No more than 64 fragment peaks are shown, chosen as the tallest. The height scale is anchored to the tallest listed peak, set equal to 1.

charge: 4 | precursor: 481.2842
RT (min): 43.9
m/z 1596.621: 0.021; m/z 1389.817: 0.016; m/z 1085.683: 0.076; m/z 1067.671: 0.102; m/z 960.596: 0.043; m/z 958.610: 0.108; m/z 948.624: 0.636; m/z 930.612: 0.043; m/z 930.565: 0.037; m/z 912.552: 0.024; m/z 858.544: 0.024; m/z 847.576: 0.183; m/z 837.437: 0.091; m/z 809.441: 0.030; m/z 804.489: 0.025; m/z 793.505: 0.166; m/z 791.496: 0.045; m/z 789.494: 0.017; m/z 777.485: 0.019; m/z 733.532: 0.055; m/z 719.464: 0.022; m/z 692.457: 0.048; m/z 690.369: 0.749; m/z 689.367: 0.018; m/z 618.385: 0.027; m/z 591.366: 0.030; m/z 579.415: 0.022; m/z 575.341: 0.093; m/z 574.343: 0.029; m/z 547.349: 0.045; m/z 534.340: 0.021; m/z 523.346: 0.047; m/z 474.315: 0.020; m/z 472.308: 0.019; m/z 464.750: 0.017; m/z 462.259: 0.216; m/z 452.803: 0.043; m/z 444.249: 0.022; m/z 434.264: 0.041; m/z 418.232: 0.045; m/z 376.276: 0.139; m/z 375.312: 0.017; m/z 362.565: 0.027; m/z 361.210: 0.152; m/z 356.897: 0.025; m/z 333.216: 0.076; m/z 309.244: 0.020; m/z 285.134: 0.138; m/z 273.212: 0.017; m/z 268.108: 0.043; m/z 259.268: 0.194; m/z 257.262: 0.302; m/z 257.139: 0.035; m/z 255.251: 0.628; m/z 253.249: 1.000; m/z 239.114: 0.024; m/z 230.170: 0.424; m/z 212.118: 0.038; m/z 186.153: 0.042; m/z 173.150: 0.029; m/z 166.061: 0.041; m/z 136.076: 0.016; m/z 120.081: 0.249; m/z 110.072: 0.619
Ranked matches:
- [+229.1629]-MTLDFHTNK[+229.1629]K[+229.1629] [0.99]
Share of listed intensity explained: 56%; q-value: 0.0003; Measured neutral mass: 1921.108 Da; Stretches of unproven order: none
Explained peaks:
ion	m/z
H immonium	110.072
F immonium	120.081
intact tag	230.170
HT internal	239.114
FH-CO internal	257.139
FH internal	285.134
a_1	333.216
b_1	361.210
y_5 3+	362.565
y_1	376.276
a_2	434.264
b_2-H2O	444.249
b_2	462.259
NK[+229.1629] internal	472.308
y_5-H2O 2+	534.340
a_3	547.349
b_3	575.341
b_4	690.369
y_2	733.532
a_5	809.441
b_5	837.437
y_3	847.576
y_4-H2O	930.612
y_4	948.624
y_5-H2O	1067.671
y_5	1085.683

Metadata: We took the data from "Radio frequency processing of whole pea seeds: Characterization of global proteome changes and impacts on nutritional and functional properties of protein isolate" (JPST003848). Origin (species): Lathyrus oleraceus subsp. oleraceus. Sample details: material: seed protein isolate. The proteins had been digested by trypsin. Spectra were acquired on Q Exactive.